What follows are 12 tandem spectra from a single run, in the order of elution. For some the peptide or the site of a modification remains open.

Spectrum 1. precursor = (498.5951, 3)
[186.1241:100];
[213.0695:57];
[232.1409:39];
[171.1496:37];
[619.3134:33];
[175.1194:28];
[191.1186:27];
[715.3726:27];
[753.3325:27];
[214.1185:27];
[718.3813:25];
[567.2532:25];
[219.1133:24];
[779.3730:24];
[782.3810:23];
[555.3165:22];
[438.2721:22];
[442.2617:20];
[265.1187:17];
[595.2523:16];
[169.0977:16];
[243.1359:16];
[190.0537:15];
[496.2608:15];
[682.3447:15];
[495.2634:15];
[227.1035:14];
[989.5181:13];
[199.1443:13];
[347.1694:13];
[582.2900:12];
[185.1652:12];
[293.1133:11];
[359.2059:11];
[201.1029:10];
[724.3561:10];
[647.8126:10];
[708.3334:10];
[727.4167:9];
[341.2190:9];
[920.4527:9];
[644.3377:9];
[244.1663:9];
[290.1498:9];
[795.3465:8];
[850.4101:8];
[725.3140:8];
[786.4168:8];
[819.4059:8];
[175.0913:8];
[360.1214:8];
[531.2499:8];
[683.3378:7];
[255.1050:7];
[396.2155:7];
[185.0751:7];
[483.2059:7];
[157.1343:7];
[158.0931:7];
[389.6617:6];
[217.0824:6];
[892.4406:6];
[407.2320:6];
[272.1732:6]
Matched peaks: y1-NH3 = 158.0931, a2 = 171.1496, y1 = 175.1194, b2 = 199.1443, y2 = 272.1732, y3 = 359.2059, y4 = 496.2608, y10++ = 582.2900, y11++ = 647.8126, y5 = 682.3447, y6 = 819.4059, y7 = 920.4527
Candidate: VVMSGVTHWHSPR via the M+1 peak, probability 0.90

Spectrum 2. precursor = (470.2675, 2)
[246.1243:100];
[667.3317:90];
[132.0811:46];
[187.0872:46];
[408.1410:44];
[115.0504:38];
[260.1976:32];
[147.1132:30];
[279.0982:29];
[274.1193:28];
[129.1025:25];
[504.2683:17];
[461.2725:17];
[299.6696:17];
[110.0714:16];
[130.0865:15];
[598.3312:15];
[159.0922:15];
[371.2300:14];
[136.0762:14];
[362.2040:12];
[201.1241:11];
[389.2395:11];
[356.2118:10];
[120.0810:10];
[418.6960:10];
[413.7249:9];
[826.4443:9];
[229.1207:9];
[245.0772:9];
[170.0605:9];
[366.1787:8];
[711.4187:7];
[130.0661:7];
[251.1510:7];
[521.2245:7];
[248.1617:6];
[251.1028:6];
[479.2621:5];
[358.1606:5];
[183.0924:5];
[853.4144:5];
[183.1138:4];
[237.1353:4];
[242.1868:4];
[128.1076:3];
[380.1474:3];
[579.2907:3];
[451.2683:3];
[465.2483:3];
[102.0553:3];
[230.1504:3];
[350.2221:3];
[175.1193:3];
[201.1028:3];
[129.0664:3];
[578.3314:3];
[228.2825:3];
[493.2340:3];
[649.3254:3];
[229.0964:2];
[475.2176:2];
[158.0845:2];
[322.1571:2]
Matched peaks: imm H = 110.0714, y1-H2O = 129.1025, y1-NH3 = 130.0865, y1 = 147.1132, a2 = 201.1241, b2 = 229.1207, y2-H2O = 230.1504, y2 = 248.1617, y5++ = 299.6696, internal-LHV = 350.2221, y6++ = 356.2118, y3 = 362.2040, internal-DLH = 366.1787, y7++ = 413.7249, a4 = 451.2683, y4 = 461.2725, internal-DLHV = 465.2483, b4 = 479.2621, b5 = 578.3314, y5 = 598.3312, y6 = 711.4187, y7 = 826.4443
Candidate: LDLHVNTK, probability 0.99

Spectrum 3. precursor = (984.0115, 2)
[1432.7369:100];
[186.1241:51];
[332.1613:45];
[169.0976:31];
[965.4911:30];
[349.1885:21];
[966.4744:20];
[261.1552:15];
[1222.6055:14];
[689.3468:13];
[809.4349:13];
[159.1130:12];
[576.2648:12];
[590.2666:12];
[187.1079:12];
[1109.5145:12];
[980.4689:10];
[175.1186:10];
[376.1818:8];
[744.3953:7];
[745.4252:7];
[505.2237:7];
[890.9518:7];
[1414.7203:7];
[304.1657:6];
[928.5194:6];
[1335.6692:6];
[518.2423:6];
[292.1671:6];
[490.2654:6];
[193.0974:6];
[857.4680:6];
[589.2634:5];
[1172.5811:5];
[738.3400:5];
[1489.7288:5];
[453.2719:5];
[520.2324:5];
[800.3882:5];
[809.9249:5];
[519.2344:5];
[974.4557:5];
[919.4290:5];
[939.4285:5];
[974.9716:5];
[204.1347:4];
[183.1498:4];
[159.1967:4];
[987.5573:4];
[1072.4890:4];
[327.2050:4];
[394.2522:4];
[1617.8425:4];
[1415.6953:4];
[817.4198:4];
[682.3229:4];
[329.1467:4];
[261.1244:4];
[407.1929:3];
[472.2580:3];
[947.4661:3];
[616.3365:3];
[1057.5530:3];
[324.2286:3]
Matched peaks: a2 = 159.1130, b2-H2O = 169.0976, y2-H2O = 186.1241, b2 = 187.1079, y2 = 204.1347, y3 = 261.1552, internal-PIL = 324.2286, b3-H2O = 332.1613, internal-YK[+57.0215] = 349.1885, y4 = 376.1818, internal-PILE = 453.2719, y5 = 505.2237, y6 = 576.2648, internal-PILEY = 616.3365, y7 = 689.3468, internal-PILEYQ = 744.3953, b6 = 745.4252, y8-NH3 = 800.3882, y14++ = 809.4349, y8 = 817.4198, y15++ = 890.9518, y9 = 980.4689, b8 = 987.5573, y10 = 1109.5145, y11 = 1222.6055, y12 = 1335.6692, y13-H2O = 1414.7203, y13-NH3 = 1415.6953, y13 = 1432.7369, y14 = 1617.8425
Candidate: SVYK[+57.0215]PILEYQLAEDGGK, probability 0.75

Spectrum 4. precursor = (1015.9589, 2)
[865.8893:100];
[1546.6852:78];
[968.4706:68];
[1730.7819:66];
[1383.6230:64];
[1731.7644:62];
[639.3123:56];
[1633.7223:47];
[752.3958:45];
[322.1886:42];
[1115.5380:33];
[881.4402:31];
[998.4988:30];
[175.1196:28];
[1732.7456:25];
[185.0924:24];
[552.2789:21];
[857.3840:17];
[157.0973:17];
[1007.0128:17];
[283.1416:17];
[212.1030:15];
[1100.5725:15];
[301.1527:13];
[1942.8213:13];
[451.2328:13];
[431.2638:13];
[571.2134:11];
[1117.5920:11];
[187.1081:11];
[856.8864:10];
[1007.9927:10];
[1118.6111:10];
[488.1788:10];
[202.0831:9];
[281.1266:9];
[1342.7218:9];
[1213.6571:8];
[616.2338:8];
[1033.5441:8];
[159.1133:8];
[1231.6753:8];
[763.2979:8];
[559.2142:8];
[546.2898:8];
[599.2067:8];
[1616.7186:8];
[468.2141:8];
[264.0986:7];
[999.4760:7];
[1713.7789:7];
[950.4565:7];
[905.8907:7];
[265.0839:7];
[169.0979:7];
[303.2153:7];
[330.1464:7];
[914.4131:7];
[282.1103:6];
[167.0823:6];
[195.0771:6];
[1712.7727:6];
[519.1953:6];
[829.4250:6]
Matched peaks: internal-PS-CO = 157.0973, a2 = 159.1133, internal-PS-H2O = 167.0823, b2-H2O = 169.0979, y1 = 175.1196, internal-PS = 185.0924, b2 = 187.1081, internal-SN = 202.0831, internal-NP = 212.1030, b3-H2O = 283.1416, b3 = 301.1527, y2 = 322.1886, y3 = 451.2328, b5-NH3 = 468.2141, y4 = 552.2789, internal-PSYNGN[-17.0265] = 616.2338, y5 = 639.3123, y6 = 752.3958, y15-H2O++ = 856.8864, y15-NH3++ = 857.3840, y15++ = 865.8893, y7 = 881.4402, y8-H2O = 950.4565, y8 = 968.4706, y9 = 1115.5380, y12 = 1383.6230, y13 = 1546.6852, y14 = 1633.7223, y15-H2O = 1712.7727, y15-H2O isotope = 1713.7789, y15 = 1730.7819
Candidate: VSNPSYNGN[-17.0265]FSELSTEFR, probability 0.40; or VSNPSYN[-17.0265]GNFSELSTEFR, probability 0.35
The peaks do not settle the modification site.

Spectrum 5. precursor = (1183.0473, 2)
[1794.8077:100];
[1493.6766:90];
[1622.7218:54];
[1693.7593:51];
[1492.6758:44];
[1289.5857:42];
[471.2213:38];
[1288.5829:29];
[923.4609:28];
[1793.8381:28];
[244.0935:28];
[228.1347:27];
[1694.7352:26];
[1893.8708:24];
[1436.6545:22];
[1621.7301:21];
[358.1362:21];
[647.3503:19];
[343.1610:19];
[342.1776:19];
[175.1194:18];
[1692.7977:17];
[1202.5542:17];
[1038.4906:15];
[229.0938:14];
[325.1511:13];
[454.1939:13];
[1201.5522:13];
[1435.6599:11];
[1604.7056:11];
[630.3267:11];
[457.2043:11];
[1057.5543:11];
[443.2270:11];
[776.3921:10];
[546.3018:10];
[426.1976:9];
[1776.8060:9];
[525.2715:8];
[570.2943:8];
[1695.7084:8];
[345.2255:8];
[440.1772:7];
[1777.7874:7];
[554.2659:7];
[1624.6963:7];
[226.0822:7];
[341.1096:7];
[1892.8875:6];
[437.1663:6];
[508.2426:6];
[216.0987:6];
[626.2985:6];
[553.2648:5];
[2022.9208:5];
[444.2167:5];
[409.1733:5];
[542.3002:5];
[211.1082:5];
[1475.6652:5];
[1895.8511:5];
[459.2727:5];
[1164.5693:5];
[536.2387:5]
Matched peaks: y1 = 175.1194, b2-NH3 = 211.1082, b2 = 228.1347, b3-NH3 = 325.1511, b3 = 342.1776, internal-NEV = 343.1610, y3 = 345.2255, internal-NNE = 358.1362, a4 = 443.2270, b4-NH3 = 454.1939, internal-NNEV = 457.2043, y4 = 459.2727, b4 = 471.2213, y5 = 546.3018, b5-NH3 = 553.2648, b5-NH3 isotope = 554.2659, b5 = 570.2943, y6-NH3 = 630.3267, y6 = 647.3503, y7 = 776.3921, y8 = 923.4609, y9 = 1038.4906, y10 = 1201.5522, y10 isotope = 1202.5542, y11 = 1288.5829, y11 isotope = 1289.5857, y12 = 1435.6599, y12 isotope = 1436.6545, y13 = 1492.6758, y13 isotope = 1493.6766, y14-NH3 = 1604.7056, y14 = 1621.7301, y14 isotope = 1622.7218, y17 = 1892.8875
Candidate: LNNEVTAEGFSYDFETSNGIR via the M+2 peak, probability 0.99

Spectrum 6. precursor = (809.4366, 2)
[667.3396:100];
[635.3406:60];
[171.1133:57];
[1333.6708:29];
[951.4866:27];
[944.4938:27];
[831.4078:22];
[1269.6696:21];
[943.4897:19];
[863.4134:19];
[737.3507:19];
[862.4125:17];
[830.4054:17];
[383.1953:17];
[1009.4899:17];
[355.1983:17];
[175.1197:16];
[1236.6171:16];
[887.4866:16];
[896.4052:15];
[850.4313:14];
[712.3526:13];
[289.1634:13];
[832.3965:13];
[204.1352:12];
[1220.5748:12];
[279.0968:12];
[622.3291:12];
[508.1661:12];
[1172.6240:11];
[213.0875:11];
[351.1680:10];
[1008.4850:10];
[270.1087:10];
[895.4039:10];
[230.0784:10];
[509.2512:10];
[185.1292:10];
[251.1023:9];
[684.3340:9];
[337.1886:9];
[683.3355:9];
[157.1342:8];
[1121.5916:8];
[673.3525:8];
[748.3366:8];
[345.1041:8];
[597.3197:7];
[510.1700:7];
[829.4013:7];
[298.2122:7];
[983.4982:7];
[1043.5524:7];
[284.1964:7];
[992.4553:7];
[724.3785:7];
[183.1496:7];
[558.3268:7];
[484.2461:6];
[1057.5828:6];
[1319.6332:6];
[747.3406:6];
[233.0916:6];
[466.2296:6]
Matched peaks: b2 = 171.1133, y2 = 204.1352, internal-PN[+0.9840]G = 270.1087, b3 = 284.1964, y3 = 351.1680, internal-LPN[+0.9840]G = 383.1953, y6-CH4SO = 558.3268, y6 = 622.3291, y13-CH4SO++ = 635.3406, y13++ = 667.3396, y7-CH4SO = 673.3525, y7 = 737.3507, y8 = 850.4313, y9-CH4SO = 887.4866, y9 = 951.4866, y11 = 1121.5916, y12-CH4SO = 1172.6240, y12 = 1236.6171, y13-CH4SO = 1269.6696, y13 = 1333.6708
Candidate: AVLPN[+0.9840]GITIDLSAM[+15.9949]GK via the M+1 peak, probability 0.90

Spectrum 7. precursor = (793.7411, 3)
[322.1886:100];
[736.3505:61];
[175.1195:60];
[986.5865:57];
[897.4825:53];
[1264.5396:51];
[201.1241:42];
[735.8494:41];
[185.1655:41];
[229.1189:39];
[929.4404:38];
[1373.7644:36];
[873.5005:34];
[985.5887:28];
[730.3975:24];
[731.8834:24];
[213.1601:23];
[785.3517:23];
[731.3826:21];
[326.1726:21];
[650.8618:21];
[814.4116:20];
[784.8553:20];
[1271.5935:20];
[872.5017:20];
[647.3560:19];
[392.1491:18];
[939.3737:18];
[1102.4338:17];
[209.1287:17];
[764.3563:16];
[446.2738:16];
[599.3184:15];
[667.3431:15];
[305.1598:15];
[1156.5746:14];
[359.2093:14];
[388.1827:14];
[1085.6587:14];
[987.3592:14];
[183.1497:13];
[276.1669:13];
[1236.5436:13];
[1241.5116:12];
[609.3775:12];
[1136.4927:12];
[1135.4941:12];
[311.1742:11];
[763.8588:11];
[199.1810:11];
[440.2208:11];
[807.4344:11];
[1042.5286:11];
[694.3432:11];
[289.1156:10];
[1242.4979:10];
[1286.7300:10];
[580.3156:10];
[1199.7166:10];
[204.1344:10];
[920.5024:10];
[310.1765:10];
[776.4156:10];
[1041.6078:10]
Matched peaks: y5 = 580.3156, b6 = 609.3775, y6 = 667.3431, y7 = 814.4116, b9 = 897.4825, y8 = 929.4404, y9 = 1042.5286, y10 = 1156.5746, y11 = 1271.5935
Candidate: KAPNVVSSNPLDNLDFSSQAFK via the M+1 peak, probability 0.90

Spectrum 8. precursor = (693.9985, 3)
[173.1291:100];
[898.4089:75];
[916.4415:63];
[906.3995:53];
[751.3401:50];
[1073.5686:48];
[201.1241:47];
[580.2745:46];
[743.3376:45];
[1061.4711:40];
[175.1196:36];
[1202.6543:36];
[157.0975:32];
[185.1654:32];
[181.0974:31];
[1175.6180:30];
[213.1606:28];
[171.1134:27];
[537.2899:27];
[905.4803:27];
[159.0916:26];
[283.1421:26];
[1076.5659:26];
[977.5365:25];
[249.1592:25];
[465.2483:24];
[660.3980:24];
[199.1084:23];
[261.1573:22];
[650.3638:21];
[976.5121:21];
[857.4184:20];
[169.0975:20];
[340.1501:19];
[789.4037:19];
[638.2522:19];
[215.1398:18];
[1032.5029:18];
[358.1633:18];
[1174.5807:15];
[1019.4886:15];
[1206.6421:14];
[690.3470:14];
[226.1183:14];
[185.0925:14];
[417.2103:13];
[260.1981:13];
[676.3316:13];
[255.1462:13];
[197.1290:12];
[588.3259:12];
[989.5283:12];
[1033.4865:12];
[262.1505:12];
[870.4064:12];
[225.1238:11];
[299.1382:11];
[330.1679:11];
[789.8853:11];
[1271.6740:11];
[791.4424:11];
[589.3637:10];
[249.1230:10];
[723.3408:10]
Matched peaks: a2 = 173.1291, b2 = 201.1241, y2 = 260.1981, internal-PAN = 283.1421, b3 = 330.1679, y10++ = 537.2899, y5 = 589.3637, y6 = 660.3980, y7 = 791.4424, y8 = 905.4803, y9 = 976.5121, y10 = 1073.5686, y12 = 1271.6740
Candidate: SLEEC[+57.0215]STPTPANMAESLIK via the M+2 peak, probability 0.99

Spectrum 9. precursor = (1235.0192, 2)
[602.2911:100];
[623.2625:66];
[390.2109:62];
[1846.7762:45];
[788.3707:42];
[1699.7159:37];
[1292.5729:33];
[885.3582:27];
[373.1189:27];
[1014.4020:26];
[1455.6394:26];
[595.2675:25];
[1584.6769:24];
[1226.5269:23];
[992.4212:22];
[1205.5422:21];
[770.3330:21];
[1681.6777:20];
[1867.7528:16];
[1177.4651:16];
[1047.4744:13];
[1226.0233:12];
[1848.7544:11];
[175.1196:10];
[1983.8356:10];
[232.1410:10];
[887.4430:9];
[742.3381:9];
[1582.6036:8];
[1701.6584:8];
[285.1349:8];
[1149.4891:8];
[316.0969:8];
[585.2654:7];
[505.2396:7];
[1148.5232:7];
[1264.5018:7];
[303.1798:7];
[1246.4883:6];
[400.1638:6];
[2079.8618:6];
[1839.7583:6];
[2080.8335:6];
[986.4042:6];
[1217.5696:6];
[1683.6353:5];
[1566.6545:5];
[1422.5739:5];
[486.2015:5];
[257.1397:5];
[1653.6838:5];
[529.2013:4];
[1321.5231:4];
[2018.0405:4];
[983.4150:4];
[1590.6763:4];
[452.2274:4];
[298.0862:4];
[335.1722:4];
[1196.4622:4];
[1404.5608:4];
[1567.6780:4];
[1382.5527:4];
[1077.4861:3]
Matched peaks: y1 = 175.1196, y2 = 232.1410, internal-HF-CO = 257.1397, internal-HF = 285.1349, b3-H2O = 298.0862, y3 = 303.1798, b3 = 316.0969, b4 = 373.1189, y4 = 390.2109, internal-HFD = 400.1638, b5 = 486.2015, y5 = 505.2396, y6-NH3 = 585.2654, a6 = 595.2675, y6 = 602.2911, b6 = 623.2625, a7 = 742.3381, b7 = 770.3330, y7 = 788.3707, b8 = 885.3582, y8 = 887.4430, y17-H2O++ = 983.4150, a9 = 986.4042, y17++ = 992.4212, b9 = 1014.4020, y9 = 1047.4744, y19++ = 1077.4861, y10 = 1148.5232, b10 = 1177.4651, y11 = 1205.5422, parent-H2O++ = 1226.0233, parent-H2O++ isotope = 1226.5269, b11-H2O = 1246.4883, b11 = 1264.5018, y12 = 1292.5729, b12 = 1321.5231, b13-H2O = 1404.5608, b13 = 1422.5739, y13 = 1455.6394, y14-H2O = 1566.6545, b14 = 1582.6036, y14 = 1584.6769, a15 = 1653.6838, b15 = 1681.6777, y15 = 1699.7159, a16 = 1839.7583, y16 = 1846.7762, b16 = 1867.7528, y17 = 1983.8356
Candidate: C[+39.9949]TAGLHFDEYSGTC[+57.0215]VWPDSAGR, probability 0.70

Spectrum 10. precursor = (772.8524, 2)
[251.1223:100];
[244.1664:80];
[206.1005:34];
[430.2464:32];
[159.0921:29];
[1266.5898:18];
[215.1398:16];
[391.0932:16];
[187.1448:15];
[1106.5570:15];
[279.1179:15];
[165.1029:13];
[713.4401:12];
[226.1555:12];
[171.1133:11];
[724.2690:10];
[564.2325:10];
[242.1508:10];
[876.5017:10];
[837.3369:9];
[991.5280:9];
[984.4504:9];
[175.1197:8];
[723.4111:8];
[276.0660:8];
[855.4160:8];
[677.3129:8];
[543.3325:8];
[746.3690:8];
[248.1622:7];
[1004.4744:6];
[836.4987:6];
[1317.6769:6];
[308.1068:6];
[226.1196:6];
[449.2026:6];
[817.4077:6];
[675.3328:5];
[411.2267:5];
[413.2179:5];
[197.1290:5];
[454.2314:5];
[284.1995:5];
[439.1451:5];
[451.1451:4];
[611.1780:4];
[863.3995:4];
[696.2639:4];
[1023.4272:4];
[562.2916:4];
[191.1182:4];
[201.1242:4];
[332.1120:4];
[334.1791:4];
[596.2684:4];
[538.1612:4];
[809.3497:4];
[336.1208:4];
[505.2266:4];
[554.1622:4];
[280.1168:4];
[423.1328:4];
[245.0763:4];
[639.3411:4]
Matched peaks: imm W = 159.0921, internal-GL = 171.1133, y2-H2O = 226.1555, y2 = 244.1664, a2 = 251.1223, internal-C[+57.0215]D = 276.0660, b2 = 279.1179, internal-GLL = 284.1995, internal-FC[+57.0215] = 308.1068, internal-YGL = 334.1791, internal-DYG = 336.1208, internal-C[+57.0215]DD = 391.0932, y3-NH3 = 413.2179, internal-FC[+57.0215]D = 423.1328, y3 = 430.2464, b3 = 439.1451, internal-DYGL = 449.2026, internal-DDYG = 451.1451, internal-FC[+57.0215]DD = 538.1612, y4 = 543.3325, y6 = 713.4401, y7 = 876.5017, y8 = 991.5280, y9 = 1106.5570, y10 = 1266.5898
Candidate: MFC[+57.0215]DDYGLLWPK, probability 0.99

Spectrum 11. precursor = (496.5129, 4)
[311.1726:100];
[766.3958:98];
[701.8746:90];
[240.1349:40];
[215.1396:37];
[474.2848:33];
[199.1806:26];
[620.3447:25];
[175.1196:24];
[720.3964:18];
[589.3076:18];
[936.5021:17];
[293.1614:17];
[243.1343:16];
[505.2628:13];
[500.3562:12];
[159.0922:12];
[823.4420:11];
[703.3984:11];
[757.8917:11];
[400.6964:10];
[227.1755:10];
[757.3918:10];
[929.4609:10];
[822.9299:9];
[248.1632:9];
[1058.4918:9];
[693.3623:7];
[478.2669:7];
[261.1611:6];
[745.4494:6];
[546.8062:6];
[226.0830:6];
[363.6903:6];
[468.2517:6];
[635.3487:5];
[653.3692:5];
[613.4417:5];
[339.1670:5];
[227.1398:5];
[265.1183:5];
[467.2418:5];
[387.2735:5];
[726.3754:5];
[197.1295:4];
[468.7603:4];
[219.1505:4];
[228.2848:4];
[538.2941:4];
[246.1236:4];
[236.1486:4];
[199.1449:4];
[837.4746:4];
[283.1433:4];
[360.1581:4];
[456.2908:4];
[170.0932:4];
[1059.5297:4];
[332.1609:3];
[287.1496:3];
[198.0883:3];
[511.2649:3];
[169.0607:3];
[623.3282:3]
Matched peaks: imm W = 159.0922, b2 = 169.0607, y1 = 175.1196, a3 = 198.0883, internal-LL-CO = 199.1806, internal-LE-CO = 215.1396, b3 = 226.0830, internal-LL = 227.1755, internal-LE = 243.1343, a4 = 311.1726, b4 = 339.1670, y5++ = 363.6903, internal-YFR = 467.2418, y10+++ = 468.2517, y7++ = 468.7603, y3 = 474.2848, y11+++ = 511.2649, y8-NH3++ = 538.2941, y8++ = 546.8062, y4 = 589.3076, y9++ = 620.3447, y10-NH3++ = 693.3623, y10++ = 701.8746, y5 = 726.3754, y11-H2O++ = 757.3918, y11-NH3++ = 757.8917, y11++ = 766.3958, y12++ = 822.9299, y7 = 936.5021
Candidate: AD[-18.0106]GLLEYFRPLHDWLR, probability 0.85

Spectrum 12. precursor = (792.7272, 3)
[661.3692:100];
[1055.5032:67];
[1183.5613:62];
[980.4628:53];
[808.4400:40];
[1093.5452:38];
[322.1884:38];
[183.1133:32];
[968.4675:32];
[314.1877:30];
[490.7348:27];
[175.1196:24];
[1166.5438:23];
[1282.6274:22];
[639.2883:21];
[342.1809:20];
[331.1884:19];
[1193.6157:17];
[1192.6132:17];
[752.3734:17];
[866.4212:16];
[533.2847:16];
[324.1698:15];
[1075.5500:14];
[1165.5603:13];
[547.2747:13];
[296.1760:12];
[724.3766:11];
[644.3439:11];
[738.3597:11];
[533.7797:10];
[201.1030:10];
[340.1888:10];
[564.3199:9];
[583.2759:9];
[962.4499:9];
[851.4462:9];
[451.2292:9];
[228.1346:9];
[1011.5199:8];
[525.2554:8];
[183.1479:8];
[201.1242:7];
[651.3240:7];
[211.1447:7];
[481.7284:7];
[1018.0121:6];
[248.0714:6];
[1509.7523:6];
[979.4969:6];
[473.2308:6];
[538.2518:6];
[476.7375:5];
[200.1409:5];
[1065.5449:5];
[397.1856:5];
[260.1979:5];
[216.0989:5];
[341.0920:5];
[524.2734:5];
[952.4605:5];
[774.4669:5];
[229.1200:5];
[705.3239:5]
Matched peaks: y1 = 175.1196, internal-PL-CO = 183.1479, internal-NI-CO = 200.1409, internal-PL = 211.1447, internal-QS = 216.0989, internal-NI = 228.1346, internal-SC[+57.0215] = 248.0714, y2 = 322.1884, y5++ = 331.1884, internal-PLE = 340.1888, internal-TTGH = 397.1856, y3 = 451.2292, y4 = 564.3199, y9-H2O++ = 583.2759, y5-NH3 = 644.3439, y5 = 661.3692, y6 = 808.4400, y7 = 968.4675, y8 = 1055.5032, y9-H2O = 1165.5603, y9-NH3 = 1166.5438, y9 = 1183.5613, b10 = 1193.6157, y10 = 1282.6274, y12 = 1509.7523
Candidate: [+43.0058]-LWTTGHQNIVQSC[+57.0215]FPLEFR, probability 0.85

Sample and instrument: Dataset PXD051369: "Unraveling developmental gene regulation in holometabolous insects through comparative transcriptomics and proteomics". The origin of the sample is Bombyx mori. The sample: material: whole animal; time: pupa, day 3 post-pupation; stage: pupa. Proteins were proteolysed with trypsin. The instrument in this experiment was Orbitrap Exploris 480; ions were fragmented by HCD.